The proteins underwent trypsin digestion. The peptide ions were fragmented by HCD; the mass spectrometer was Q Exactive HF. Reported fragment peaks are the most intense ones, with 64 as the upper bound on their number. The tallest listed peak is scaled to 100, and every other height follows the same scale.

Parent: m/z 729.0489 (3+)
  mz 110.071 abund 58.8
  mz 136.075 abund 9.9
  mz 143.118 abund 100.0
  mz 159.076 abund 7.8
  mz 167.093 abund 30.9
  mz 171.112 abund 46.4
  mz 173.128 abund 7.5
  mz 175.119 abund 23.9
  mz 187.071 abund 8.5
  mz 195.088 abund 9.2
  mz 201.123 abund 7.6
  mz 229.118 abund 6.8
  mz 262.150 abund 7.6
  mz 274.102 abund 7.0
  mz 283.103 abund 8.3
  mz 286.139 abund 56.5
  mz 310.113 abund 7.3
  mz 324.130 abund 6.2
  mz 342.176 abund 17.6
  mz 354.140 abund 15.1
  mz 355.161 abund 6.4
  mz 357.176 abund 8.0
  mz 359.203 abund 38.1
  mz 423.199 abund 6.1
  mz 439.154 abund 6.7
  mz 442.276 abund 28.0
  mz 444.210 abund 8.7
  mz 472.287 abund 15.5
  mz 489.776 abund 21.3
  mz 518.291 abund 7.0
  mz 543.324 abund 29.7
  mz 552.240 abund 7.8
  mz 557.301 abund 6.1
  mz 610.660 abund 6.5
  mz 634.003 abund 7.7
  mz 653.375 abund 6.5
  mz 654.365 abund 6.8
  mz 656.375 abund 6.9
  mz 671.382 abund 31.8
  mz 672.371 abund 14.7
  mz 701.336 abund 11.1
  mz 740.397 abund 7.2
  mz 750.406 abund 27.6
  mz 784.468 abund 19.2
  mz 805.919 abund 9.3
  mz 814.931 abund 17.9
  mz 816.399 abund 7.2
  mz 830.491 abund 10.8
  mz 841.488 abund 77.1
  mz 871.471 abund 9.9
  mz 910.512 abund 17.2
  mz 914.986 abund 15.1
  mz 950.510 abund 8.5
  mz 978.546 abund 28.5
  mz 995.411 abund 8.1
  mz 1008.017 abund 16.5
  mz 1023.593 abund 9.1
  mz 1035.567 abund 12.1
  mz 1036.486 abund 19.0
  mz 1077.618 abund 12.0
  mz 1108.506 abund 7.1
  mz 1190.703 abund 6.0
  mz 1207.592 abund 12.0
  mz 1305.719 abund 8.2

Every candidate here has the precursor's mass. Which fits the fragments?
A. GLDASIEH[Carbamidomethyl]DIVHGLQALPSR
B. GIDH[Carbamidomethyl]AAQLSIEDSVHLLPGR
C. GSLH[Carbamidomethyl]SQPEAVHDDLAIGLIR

A, namely GLDASIEH[Carbamidomethyl]DIVHGLQALPSR.

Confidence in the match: probable, 85%
Fragment ions: [(110.071, "imm. H"), (143.118, "a2+"), (159.076, "int AS"), (167.093, "int HG-CO"), (171.112, "b2+"), (173.128, "int SI-CO"), (175.119, "y1+"), (187.071, "int DA"), (195.088, "int HG"), (201.123, "int SI"), (229.118, "int LD"), (262.150, "y2+"), (274.102, "int DAS"), (286.139, "b3+"), (310.113, "int H[Carbamidomethyl]D"), (324.130, "int EH[Carbamidomethyl]"), (342.176, "y3-NH3+"), (357.176, "b4+"), (359.203, "y3+"), (423.199, "int H[Carbamidomethyl]DI"), (439.154, "int EH[Carbamidomethyl]D"), (444.210, "b5+"), (472.287, "y4+"), (489.776, "y9++"), (543.324, "y5+"), (552.240, "int IEH[Carbamidomethyl]D"), (634.003, "y17+++"), (671.382, "y6+"), (701.336, "b13++"), (750.406, "y13++"), (784.468, "y7+"), (805.919, "y14-H2O++"), (814.931, "y14++"), (841.488, "y8+"), (871.471, "y15++"), (914.986, "y16++"), (950.510, "y17++"), (978.546, "y9+"), (1008.017, "y18++"), (1077.618, "y10+"), (1190.703, "y11+"), (1207.592, "b11+"), (1305.719, "y12+")]